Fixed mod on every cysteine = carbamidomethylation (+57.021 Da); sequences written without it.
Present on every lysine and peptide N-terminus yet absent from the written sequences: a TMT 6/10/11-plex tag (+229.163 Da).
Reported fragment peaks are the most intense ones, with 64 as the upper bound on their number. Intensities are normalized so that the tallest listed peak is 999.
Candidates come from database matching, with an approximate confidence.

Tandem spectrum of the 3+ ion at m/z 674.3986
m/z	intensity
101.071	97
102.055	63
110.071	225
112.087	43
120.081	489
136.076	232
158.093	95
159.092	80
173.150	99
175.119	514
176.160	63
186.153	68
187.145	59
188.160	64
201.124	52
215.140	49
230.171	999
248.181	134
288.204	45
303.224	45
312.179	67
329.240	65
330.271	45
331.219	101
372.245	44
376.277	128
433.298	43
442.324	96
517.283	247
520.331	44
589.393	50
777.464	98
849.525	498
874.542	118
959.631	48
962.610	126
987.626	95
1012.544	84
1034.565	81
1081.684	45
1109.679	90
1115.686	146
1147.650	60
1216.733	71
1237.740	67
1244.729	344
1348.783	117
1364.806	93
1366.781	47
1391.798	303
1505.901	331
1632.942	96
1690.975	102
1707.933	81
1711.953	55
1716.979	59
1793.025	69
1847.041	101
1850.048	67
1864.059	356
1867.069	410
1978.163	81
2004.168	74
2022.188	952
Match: TADKLQEFLQTLR
ID confidence: firm
Mods: only the fixed ones
Elemental formula: C85[13C]8H155N21[15N]2O26
Monoisotopic mass: 2020.1723 Da
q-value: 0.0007
Protein's organism: Homo sapiens
Order not shown by the fragments: A2-D3, L9-Q10
Ion assignments:
101.071	97	immonium Q
102.055	63	immonium E
110.071	225	unknown
112.087	43	immonium R-NH3
120.081	489	immonium F
136.076	232	unknown
158.093	95	y1-NH3
159.092	80	unknown
173.150	99	unknown
175.119	514	y1
176.160	63	unknown
186.153	68	unknown
187.145	59	unknown
188.160	64	unknown
201.124	52	unknown
215.140	49	unknown
230.171	999	tag ion
248.181	134	unknown
288.204	45	y2
303.224	45	a1
312.179	67	unknown
329.240	65	unknown
330.271	45	unknown
331.219	101	b1
372.245	44	unknown
376.277	128	unknown
433.298	43	unknown
442.324	96	unknown
517.283	247	b3
520.331	44	unknown
589.393	50	unknown
777.464	98	y6
849.525	498	unknown
874.542	118	b4
959.631	48	a5
962.610	126	unknown
987.626	95	b5
1012.544	84	unknown
1034.565	81	y8
1081.684	45	unknown
1109.679	90	unknown
1115.686	146	b6
1147.650	60	y9
1216.733	71	a7
1237.740	67	unknown
1244.729	344	b7
1348.783	117	unknown
1364.806	93	unknown
1366.781	47	unknown
1391.798	303	b8
1505.901	331	unknown
1632.942	96	b10
1690.975	102	y12
1707.933	81	unknown
1711.953	55	unknown
1716.979	59	unknown
1793.025	69	unknown
1847.041	101	unknown
1850.048	67	unknown
1864.059	356	unknown
1867.069	410	unknown
1978.163	81	unknown
2004.168	74	unknown
2022.188	952	unknown

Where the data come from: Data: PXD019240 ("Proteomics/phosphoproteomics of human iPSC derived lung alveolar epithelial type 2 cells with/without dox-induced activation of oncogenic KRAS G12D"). Sample source (organism): Homo sapiens. Sample details: strain: iPSC line with NKX2-1 GFP and SFTPC tdTomato reporters; material: iPSC-derived alveolar epithelial type 2 cells; genotype: doxycycline-inducible KRAS G12D in AAVS1; extract: whole proteome; tmt mix: doxycycline vs vehicle. The digesting enzyme was trypsin. These spectra were measured on Q Exactive HF-X. Charge deconvolution was applied to those fragments whose charge was readable.